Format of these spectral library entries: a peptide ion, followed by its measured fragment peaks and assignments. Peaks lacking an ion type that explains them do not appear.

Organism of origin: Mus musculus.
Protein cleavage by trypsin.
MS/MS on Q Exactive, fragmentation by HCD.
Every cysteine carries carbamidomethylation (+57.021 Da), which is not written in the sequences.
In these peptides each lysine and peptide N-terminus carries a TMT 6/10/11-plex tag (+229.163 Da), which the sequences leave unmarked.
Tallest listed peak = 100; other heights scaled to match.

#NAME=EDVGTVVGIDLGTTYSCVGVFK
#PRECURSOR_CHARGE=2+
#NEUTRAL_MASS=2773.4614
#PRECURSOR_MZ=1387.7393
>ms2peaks
120.0810 / 11 immonium F, 136.0759 / 15 immonium Y, 201.1234 / 12 int TV, 230.1703 / 82 intact tag,
331.2176 / 18 a1, 347.1375 / 4 int SCV, 359.2132 / 21 b1, 376.2755 / 52 y1,
456.2263 / 3 b2-H2O, 474.2403 / 100 b2, 523.3453 / 42 y2, 573.3090 / 27 b3,
622.4137 / 6 y3, 630.3290 / 23 b4, 679.4336 / 28 y4, 703.3804 / 14 a5,
713.3664 / 16 b5-H2O, 731.3764 / 31 b5, 778.5024 / 3 y5, 802.4516 / 12 a6,
812.4345 / 14 b6-H2O, 830.4437 / 27 b6, 929.5118 / 19 b7, 986.5355 / 11 b8,
1025.5603 / 4 y7, 1214.6432 / 5 b10
$$$$
Certainty: 99%

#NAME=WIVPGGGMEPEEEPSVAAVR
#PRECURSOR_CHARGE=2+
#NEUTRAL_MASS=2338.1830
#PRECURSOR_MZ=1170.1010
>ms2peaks
158.0923 / 2 y1-NH3, 167.0821 / 2 int PS-H2O, 175.1191 / 9 y1, 185.0921 / 1 int PS,
199.1079 / 2 int EP-CO, 209.0923 / 1 int EP-H2O, 212.1029 / 1 int PGG, 227.1029 / 3 int EP,
230.1703 / 97 intact tag, 257.1613 / 1 y2-NH3, 259.0927 / 1 int EE, 266.1497 / 2 int PSV-H2O,
269.1246 / 3 int PGGG, 274.1876 / 1 y2, 284.1607 / 2 int PSV, 345.2247 / 1 y3,
355.1975 / 1 int PSVA, 356.1454 / 3 int EPE, 388.2548 / 25 a1, 400.1656 / 2 int PGGGM,
416.2496 / 100 b1, 426.2357 / 2 int PSVAA, 485.1887 / 3 int EPEE, 501.3391 / 19 a2,
515.3315 / 1 y5, 529.2094 / 3 int PGGGME, 529.3340 / 85 b2, 600.4072 / 8 a3,
628.4022 / 34 b3, 682.3868 / 1 y7-NH3, 699.4152 / 21 y7, 810.4464 / 1 y8-H2O,
828.4590 / 6 y8, 957.5018 / 3 y9, 1156.6002 / 2 b9, 1183.5964 / 8 y11,
1614.7332 / 1 y16, 1711.7931 / 7 y17, 1712.7988 / 11 y17 isotope
$$$$
Certainty: 99%